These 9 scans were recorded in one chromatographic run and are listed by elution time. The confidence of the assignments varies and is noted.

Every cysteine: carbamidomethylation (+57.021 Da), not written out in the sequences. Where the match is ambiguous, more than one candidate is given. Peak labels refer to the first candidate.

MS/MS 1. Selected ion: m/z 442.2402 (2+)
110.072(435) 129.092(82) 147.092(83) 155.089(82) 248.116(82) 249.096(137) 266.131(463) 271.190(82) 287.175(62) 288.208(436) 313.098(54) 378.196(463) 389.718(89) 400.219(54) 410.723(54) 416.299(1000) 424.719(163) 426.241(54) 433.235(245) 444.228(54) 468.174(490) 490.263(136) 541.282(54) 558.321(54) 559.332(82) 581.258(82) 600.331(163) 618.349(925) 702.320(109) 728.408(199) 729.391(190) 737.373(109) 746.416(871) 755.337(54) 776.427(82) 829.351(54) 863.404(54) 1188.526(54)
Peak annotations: 416.299 y3; 618.349 y5; 746.416 y6; 581.258 b5; 737.373 b6; 728.408 y6-18; 729.391 y6-17; 248.116 b2-18; 249.096 b2-17; 433.235 precursor-18^2; 110.072 immonium H
Top hit: HQSDLRK (fairly high, 90%)
Error: -1.5 ppm
Bond coverage: 5 of 6
Organism: Mus musculus

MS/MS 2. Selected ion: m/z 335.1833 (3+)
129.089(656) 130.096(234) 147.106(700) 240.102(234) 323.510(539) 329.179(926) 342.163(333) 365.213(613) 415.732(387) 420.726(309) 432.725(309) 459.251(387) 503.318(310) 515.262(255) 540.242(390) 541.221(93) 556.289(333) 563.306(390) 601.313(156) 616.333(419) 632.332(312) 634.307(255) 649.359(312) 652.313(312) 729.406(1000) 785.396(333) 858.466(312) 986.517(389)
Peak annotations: nothing assigned
Top hit: none found

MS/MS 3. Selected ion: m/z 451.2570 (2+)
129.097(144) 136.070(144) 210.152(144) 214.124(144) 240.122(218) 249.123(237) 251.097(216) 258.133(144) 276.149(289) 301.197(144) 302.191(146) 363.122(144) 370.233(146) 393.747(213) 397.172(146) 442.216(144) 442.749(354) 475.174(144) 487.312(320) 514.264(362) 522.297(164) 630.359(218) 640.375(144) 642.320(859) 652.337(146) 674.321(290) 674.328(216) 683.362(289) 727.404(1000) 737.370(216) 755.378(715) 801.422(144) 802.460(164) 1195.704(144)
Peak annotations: nothing assigned
Top hit: unassigned

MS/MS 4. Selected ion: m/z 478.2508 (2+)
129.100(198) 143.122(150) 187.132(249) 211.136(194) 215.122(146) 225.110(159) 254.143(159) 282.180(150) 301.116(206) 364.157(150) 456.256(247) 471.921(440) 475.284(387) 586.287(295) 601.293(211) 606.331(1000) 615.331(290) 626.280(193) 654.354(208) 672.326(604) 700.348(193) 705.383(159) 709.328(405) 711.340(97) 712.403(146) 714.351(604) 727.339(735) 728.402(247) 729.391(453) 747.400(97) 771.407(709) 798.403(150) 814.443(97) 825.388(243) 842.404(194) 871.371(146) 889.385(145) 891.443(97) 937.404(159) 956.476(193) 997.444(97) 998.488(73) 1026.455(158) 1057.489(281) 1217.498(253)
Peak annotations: nothing assigned
Top hit: not identified

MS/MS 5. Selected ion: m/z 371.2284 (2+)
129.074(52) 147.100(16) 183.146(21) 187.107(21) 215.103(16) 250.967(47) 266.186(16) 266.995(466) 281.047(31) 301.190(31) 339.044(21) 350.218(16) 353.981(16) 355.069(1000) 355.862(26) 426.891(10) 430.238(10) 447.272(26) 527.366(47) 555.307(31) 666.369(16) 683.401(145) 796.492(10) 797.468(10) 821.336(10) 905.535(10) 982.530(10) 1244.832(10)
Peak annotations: nothing assigned
Top hit: no peptide assigned

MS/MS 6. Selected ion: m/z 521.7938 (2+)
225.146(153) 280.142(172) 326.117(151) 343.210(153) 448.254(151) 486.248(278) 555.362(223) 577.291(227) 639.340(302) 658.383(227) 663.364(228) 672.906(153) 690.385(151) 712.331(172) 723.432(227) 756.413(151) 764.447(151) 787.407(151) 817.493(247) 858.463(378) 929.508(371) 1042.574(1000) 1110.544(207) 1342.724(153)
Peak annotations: nothing assigned
Top hit: none found

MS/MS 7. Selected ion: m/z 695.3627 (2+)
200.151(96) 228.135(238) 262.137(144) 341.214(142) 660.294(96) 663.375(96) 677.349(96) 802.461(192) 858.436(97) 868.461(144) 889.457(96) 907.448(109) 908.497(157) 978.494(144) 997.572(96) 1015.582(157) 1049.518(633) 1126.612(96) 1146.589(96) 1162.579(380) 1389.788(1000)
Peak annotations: 1049.518 y9; 1162.579 y10; 228.135 b2; 341.214 b3
Top hit: VQIEESESLVEK (very low, 25%); none of these (medium, 75%)

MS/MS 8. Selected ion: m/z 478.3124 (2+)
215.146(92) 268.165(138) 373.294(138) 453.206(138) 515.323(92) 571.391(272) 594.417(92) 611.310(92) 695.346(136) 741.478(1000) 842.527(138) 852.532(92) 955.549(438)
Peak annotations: 571.391 y5; 741.478 y7; 842.527 y8; 268.165 b3-18
Top hit: ITAVPTLLK (fairly high, 85%); none of these (very low, 15%)
Error: -1.2 ppm
Bond coverage: 3 of 8
Organism: Mus musculus

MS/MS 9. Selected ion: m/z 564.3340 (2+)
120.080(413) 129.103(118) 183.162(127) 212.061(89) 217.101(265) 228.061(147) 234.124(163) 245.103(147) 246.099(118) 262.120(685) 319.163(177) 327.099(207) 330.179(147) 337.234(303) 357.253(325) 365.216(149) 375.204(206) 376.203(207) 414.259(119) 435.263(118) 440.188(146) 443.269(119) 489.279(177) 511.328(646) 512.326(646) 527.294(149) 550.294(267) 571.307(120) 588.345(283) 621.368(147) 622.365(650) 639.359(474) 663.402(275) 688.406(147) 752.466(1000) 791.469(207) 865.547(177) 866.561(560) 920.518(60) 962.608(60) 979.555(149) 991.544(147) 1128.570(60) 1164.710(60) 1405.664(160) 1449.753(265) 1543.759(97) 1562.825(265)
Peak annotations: nothing assigned
Top hit: no peptide assigned

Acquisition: The sample under study is from Mus musculus. The study asks how dysbiosis (altered gut flora, for example after antibiotic treatment) changes protein levels in mouse liver and kidney, focusing on drug-metabolizing enzymes and transporters relevant to pharmacokinetics. Sample details: material: kidney. For digestion, trypsin was used. Source instrument: TripleTOF 5600.